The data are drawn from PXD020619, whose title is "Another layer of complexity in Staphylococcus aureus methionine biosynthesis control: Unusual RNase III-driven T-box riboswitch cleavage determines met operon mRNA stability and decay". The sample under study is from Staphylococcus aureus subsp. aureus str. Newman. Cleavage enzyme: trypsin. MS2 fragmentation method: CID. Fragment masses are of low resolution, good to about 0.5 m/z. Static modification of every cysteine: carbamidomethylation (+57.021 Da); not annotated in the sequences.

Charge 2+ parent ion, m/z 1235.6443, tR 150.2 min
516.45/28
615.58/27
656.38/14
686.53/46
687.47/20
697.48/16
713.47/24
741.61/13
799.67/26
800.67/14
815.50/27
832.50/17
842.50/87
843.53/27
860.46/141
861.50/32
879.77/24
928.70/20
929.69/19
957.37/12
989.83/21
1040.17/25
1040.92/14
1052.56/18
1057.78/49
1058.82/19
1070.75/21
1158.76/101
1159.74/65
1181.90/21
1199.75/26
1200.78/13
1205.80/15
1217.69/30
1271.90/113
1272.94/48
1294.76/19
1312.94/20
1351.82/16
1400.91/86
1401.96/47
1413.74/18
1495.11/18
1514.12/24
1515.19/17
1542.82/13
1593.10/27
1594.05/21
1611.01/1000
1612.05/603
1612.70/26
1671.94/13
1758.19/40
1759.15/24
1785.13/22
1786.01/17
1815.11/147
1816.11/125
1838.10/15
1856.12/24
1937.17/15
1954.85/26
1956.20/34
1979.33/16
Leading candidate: LYDTYGFPIELTEEIAVQAGLK, almost certain
Modified residues: none; Formula: C115H176N24O36; Matched intensity: 89%; Bond coverage: 15 of 21; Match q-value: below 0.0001; Residues the ladder does not order: L1-D3, Q18-K22
Matched peaks:
y5: 516.45
y6: 615.58
y7: 686.53
y8: 799.67
y9: 928.70
y10: 1057.78
y11: 1158.76
y12: 1271.90
y13: 1400.91
y14: 1514.12
y15: 1611.01
y16: 1758.19
y16^2: 879.77
y17: 1815.11
y18^2: 989.83
y19^2: 1040.17
b5: 656.38
b6: 713.47
b7: 860.46
b9: 1070.75
b10: 1199.75
b11: 1312.94
b13: 1542.82
b14: 1671.94
b15: 1785.13
b16: 1856.12
y15-18: 1593.10
b7-18: 842.50
b11-18: 1294.76
y7 M+1: 687.47
y8 M+1: 800.67
b7-18 M+1: 843.53
b7 M+1: 861.50
y10 M+1: 1058.82
y11 M+1: 1159.74
b10 M+1: 1200.78
y12 M+1: 1272.94
y13 M+1: 1401.96
y14 M+1: 1515.19
y15 M+1: 1612.05
y16 M+1: 1759.15
b15 M+1: 1786.01
y17 M+1: 1816.11